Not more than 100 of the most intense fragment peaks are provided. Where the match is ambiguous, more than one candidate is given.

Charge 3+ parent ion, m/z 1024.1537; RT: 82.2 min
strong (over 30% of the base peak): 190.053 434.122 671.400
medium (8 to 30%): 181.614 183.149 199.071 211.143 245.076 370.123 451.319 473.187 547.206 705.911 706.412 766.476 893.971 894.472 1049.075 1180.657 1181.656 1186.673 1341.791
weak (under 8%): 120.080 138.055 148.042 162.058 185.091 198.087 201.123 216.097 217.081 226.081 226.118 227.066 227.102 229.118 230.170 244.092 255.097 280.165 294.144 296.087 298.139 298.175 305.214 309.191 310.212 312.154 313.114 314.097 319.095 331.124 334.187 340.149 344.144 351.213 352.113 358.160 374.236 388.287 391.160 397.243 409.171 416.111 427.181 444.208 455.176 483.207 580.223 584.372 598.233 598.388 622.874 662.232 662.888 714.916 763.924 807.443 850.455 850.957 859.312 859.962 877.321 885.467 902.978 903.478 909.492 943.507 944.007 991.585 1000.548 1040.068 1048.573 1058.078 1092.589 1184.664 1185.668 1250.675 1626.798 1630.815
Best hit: (ac)-M(ox)EDLDQSPLVSSSDS(ph)PPRPQPAFK(tmtpro) - uncertain, 40%; alternatively (ac)-M(ox)EDLDQSPLVSS(ph)SDSPPRPQPAFK(tmtpro) - outside chance, 30%; alternatively (ac)-M(ox)EDLDQSPLVSSS(ph)DSPPRPQPAFK(tmtpro) - outside chance, 25%
The doubt is over which residue is modified.
Protein's organism: Homo sapiens; Precursor neutral mass: 3069.439 Da
Marked peaks (best match): 451.32 -> y1 | 598.39 -> y2 | 766.48 -> y4 | 991.59 -> y6 | 622.87 -> y8^2 | 1341.79 -> y9 | 671.40 -> y9^2 | 190.05 -> b1 | 319.10 -> b2 | 434.12 -> b3 | 547.21 -> b4 | 662.23 -> b5 | 877.32 -> b7 | 662.89 -> y9-NH3^2 | 705.91 -> y10-H3PO4^2 | 850.46 -> y13-H3PO4^2 | 893.97 -> y14-H3PO4^2 | 943.51 -> y15-H3PO4^2 | 1048.57 -> y17-H3PO4^2 | 255.10 -> b2-CH4SO | 370.12 -> b3-CH4SO | 416.11 -> b3-H2O | 483.21 -> b4-CH4SO | 598.23 -> b5-CH4SO | 859.31 -> b7-H2O | 162.06 -> a1 | 183.15 -> internal PL-CO | 185.09 -> internal SP | 198.09 -> internal QS-H2O | 201.12 -> internal DL-CO | 211.14 -> internal PL | 216.10 -> internal QS | 217.08 -> internal ED-CO | 226.12 -> internal PQ | 227.07 -> internal ED-H2O | 229.12 -> internal DL | 244.09 -> internal DQ | 245.08 -> internal ED | 280.17 -> internal SPL-H2O | 298.18 -> internal SPL | 310.21 -> internal PLV | 313.11 -> internal DQS-H2O | 331.12 -> internal DQS | 340.15 -> internal EDL-H2O | 344.14 -> internal DLD | 351.21 -> internal PPR | 358.16 -> internal EDL | 397.24 -> internal SPLV | 444.21 -> internal LDQS | 473.19 -> internal EDLD | 120.08 -> F immonium | 305.21 -> intact tag | 706.41 -> y10-H3PO4^2+i | 850.96 -> y13-H3PO4^2+i | 894.47 -> y14-H3PO4^2+i | 1049.08 -> y17-H3PO4^2+i

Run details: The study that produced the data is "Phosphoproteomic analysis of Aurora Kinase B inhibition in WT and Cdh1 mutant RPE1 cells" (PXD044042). Species of origin: Homo sapiens. The study asks how inhibition of Aurora kinase B with barasertib changes protein phosphorylation in wild-type and Cdh1 mutant RPE1 cells. Conditions were multiplexed with TMT16 labelling, and phosphopeptides were enriched and analysed; both runs hold the pooled labelled mix. Protease used: trypsin. Acquired on Orbitrap Eclipse with HCD.